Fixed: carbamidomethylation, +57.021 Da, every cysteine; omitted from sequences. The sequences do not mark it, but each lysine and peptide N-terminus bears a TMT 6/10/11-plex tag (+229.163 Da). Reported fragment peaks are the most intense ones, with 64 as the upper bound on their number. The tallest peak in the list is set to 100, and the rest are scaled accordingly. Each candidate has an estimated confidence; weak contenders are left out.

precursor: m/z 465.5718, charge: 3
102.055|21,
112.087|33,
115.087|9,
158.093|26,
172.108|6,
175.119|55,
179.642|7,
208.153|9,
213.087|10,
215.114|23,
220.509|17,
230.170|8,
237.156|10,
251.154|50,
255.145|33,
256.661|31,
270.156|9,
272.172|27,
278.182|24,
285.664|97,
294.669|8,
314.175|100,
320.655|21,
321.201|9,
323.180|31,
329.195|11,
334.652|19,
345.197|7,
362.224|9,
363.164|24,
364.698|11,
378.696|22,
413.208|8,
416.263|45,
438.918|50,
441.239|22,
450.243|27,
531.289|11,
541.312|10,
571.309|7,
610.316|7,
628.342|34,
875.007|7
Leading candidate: DRS[+79.9663]VPDLAGR (99%)
Modified residues: phosphorylation on S3; Molecular formula: C52[13C]4H97N17[15N]O21P; Theoretical neutral mass: 1393.6918 Da; Share of listed intensity explained: 43%; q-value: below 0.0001; Source protein: Ankyrin repeat domain-containing protein 27 (Ankrd27, Q3UMR0); Taxon: Mus musculus; Observed mass: 1393.694 Da; Order not fixed by the main ion series: L7-G9
Fragment ions:
* 175.12 = y1
* 416.26 = y4
* 531.29 = y5
* 628.34 = y6
* 345.20 = b1
* 251.15 = b2(2+)
* 334.65 = b3(2+)
* 158.09 = y1-NH3
* 215.11 = y2-NH3
* 285.66 = b3-H3PO4(2+)
* 441.24 = b6-H3PO4(2+)
* 112.09 = Imm-R-NH3
* 230.17 = tag ion

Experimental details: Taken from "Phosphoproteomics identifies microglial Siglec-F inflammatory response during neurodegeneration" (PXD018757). Sampled organism(s): Mus musculus. Recorded for this sample: method: TMT labelled, phosphopeptide enrichment, LC-MS/MS. The sample was digested using trypsin. Fragmentation used: HCD.